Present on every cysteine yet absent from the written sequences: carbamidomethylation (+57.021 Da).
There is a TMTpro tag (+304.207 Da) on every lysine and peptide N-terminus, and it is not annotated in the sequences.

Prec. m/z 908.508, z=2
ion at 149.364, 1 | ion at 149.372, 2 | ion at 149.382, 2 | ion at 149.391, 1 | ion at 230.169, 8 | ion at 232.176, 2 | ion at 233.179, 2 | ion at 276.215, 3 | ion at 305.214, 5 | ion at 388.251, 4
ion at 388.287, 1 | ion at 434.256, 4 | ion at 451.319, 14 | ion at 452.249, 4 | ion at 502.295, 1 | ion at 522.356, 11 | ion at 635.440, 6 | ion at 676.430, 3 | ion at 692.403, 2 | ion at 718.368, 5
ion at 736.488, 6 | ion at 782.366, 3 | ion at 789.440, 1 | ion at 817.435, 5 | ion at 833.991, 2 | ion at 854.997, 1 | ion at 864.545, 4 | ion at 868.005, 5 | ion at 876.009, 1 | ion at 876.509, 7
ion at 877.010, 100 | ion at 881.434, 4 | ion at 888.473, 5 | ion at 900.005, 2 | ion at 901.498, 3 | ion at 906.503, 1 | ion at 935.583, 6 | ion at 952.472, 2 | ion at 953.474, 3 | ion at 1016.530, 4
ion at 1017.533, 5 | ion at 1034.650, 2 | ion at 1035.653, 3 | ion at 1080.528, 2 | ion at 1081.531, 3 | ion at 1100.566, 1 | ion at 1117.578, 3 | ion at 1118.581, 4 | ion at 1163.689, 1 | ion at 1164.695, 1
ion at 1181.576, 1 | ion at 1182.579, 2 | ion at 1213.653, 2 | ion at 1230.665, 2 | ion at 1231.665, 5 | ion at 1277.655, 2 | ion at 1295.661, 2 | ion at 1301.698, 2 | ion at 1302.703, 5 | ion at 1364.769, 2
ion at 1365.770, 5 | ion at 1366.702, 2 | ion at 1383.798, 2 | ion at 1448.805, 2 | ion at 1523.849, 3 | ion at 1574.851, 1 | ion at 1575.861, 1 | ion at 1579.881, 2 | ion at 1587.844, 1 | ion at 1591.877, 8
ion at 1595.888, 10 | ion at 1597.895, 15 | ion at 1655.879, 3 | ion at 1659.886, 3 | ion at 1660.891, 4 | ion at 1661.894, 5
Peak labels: y1 = 451.319, y2 = 522.356, y3 = 635.440, y4 = 736.488, y5 = 864.545, y6 = 935.583, y7 = 1034.650, y8 = 1163.689, y11 = 1364.769, b1 = 452.249, b5 = 782.366, b6 = 881.434, b7 = 952.472, b8 = 1080.528, b9 = 1181.576, b3-CH4SO = 502.295, b5-CH4SO = 718.368, b6-CH4SO = 817.435, b7-CH4SO = 888.473, b8-CH4SO = 1016.530, b9-CH4SO = 1117.578, b10-CH4SO = 1230.665, b11-CH4SO = 1301.698, p-CH4SO²⁺ = 876.509, whole tag = 305.214, b8-CH4SO iso1 = 1017.533, y8 iso1 = 1164.695
Proposed peptide: M[Oxidation]GGSEVAQTLAK - confident
PTMs: oxidation on M1
Molecular formula: C65[13C]14H136N16[15N]4O25S
Calculated monoisotopic mass: 1815.0057 Da
Bond coverage: 9 of 11
From protein: Aminopeptidase B (RNPEP, Q9H4A4)
Position in protein: 612-623
Protein's organism: Homo sapiens
Observed mass: 1815.001 Da
Specificity: one end was not made by the enzyme
Order not shown by the fragments: G2-S4

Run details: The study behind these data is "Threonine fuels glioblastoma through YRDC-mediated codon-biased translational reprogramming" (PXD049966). Sample origin: Homo sapiens. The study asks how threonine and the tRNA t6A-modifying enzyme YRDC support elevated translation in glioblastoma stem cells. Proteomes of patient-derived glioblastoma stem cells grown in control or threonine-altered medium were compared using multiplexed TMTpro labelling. Recorded for this sample: strain: GSC456; material: glioblastoma stem cells; health: glioblastoma; fraction: 04. enzyme=trypsin. Fragment spectra were generated by HCD and measured on Orbitrap Fusion Lumos.